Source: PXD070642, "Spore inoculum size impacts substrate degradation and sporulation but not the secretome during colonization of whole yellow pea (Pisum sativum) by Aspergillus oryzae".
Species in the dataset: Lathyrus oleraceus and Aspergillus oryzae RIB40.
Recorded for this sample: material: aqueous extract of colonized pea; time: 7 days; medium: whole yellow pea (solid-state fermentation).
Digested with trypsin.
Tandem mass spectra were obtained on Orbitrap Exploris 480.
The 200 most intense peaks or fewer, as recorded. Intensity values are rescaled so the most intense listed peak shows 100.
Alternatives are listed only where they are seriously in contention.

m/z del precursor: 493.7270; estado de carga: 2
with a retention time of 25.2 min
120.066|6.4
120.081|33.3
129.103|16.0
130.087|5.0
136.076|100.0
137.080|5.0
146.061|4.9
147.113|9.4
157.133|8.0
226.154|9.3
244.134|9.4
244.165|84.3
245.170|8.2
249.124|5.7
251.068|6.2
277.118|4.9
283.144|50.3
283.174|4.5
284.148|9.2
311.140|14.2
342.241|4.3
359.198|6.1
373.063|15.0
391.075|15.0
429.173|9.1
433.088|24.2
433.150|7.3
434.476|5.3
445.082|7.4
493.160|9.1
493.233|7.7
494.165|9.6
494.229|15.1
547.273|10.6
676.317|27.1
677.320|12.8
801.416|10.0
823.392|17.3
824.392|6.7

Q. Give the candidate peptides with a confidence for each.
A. {"YFETSDPK": 0.99}

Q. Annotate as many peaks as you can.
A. 120.081 Imm-F, 129.103 y1-H2O, 130.087 y1-NH3, 136.076 Imm-Y, 137.080 Imm-Y isotope, 147.113 y1, 226.154 y2-H2O, 244.165 y2, 245.170 y2 isotope, 249.124 internal FE-CO, 277.118 internal FE, 283.144 a2, 284.148 a2 isotope, 311.140 b2, 359.198 y3, 547.273 y5, 676.317 y6, 677.320 y6 isotope, 823.392 y7, 824.392 y7 isotope

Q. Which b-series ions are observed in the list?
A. b2.

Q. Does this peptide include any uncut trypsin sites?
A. None were missed.

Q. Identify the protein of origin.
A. coproporphyrinogen oxidase (AO090012000998, Q2UBH4, Aspergillus oryzae), residues 217 to 224.